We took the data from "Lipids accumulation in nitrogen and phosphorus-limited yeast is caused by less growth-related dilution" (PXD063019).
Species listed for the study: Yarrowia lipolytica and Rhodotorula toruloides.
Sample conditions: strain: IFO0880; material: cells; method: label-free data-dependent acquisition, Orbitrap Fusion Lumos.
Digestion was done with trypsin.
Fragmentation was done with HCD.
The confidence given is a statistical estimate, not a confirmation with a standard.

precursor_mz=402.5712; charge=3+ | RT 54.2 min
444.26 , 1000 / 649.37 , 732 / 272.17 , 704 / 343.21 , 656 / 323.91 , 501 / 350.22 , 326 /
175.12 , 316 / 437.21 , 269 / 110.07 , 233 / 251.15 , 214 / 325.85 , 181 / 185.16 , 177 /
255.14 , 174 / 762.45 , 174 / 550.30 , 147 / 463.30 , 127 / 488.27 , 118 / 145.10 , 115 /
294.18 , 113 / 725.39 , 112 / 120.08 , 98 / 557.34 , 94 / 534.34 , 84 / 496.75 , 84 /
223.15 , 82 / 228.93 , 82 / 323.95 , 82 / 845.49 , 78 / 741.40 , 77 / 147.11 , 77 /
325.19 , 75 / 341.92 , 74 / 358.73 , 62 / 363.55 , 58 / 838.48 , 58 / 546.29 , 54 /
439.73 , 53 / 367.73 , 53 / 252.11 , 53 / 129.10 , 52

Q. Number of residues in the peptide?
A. Residue count: 11.

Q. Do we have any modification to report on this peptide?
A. No, none.

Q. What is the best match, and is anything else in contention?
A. VLHLADLTAPR, probability 99%

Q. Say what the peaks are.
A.
- immonium H, 110.07
- y1, 175.12
- a2, 185.16
- int LH-28, 223.15
- int LH, 251.15
- y2-17, 255.14
- y2, 272.17
- b6^2, 325.19
- y3, 343.21
- b3, 350.22
- int HLAD, 437.21
- y4, 444.26
- b4, 463.30
- y9-18^2, 488.27
- b5, 534.34
- y5, 557.34
- b6, 649.37
- y7-18, 725.39
- b7, 762.45
- y8-18, 838.48
- b8-18, 845.49

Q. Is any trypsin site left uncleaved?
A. None present.

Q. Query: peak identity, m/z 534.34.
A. m/z 534.34 is labelled b5, which refers to the first 5 residues (VLHLA), charge 1+.